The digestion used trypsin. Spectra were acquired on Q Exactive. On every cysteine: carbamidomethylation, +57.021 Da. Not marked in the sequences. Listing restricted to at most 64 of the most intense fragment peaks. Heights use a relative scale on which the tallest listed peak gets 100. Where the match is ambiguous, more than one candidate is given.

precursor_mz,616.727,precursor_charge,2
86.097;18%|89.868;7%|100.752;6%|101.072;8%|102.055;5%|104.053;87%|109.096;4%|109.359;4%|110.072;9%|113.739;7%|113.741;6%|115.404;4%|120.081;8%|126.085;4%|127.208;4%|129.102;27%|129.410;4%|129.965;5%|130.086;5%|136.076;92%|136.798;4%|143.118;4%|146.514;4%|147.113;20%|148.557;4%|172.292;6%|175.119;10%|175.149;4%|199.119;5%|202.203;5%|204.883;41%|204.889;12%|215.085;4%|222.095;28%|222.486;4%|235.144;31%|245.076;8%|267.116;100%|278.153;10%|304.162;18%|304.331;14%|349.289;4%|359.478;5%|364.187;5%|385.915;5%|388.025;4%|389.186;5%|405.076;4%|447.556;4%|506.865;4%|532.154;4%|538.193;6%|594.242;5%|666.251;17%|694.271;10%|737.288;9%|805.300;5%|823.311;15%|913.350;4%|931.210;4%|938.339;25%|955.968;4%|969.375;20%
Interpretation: MYDEGDDEMK
Confidence in the match: high
Modifications: none
Chemical formula: C49H73N11O22S2
Matched intensity: 51%
Bonds covered: 5 of 9
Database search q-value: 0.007
Order taken from the database: M1-Y2, G5-E8
Peak assignments: [(147.113, "y1+ +K"), (278.153, "y2+ +M"), (694.271, "y6+"), (823.311, "y7+ +E"), (938.339, "y8+ +D"), (129.102, "y1-H2O+"), (130.086, "y1-NH3+"), (389.186, "y3-H2O+"), (805.300, "y7-H2O+"), (267.116, "a2+"), (245.076, "int(DE)"), (102.055, "Imm-E"), (104.053, "Imm-M"), (136.076, "Imm-Y")]